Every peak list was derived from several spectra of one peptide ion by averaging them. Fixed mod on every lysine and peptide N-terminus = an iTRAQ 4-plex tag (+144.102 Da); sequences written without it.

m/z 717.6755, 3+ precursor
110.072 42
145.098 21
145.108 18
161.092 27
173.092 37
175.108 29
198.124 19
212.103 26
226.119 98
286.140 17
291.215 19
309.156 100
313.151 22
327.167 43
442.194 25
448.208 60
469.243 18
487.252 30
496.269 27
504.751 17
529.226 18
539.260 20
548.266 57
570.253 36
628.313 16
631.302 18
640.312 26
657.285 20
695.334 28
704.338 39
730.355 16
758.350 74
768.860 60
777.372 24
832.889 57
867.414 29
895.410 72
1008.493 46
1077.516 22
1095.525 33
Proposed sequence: FGFMMHISPSQEQPQTAA
Probability: 0.99
PTMs: only the fixed ones; Formula: C92[13C]3H143N24[15N]O28S2; Calculated monoisotopic mass: 2150.0047 Da; Cleavages seen: 10 of 17; Order not fixed by the main ion series: F1-F3, P9-S10, P14-T16
Ion assignments:
- 161.092: y2+
- 487.252: y5+
- 496.269: b3+
- 758.350: b5+
- 895.410: b6+
- 448.208: b6++
- 1008.493: b7+
- 504.751: b7++
- 1095.525: b8+
- 548.266: b8++
- 640.312: b10++
- 704.338: b11++
- 768.860: b12++
- 832.889: b13++
- 469.243: y5-H2O+
- 1077.516: b8-H2O+
- 539.260: b8-H2O++
- 631.302: b10-H2O++
- 695.334: b11-H2O++
- 730.355: a5+
- 867.414: a6+
- 145.098: int TA-CO
- 173.092: int TA
- 198.124: int QP-CO
- 226.119: int QP
- 309.156: int PQT-H2O
- 313.151: int PSQ
- 327.167: int PQT
- 442.194: int PSQE
- 570.253: int PSQEQ
- 110.072: imm(H)
- 145.108: tag ion

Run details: The sample was sourced from Plasmodium falciparum. Peptide fragmentation: HCD.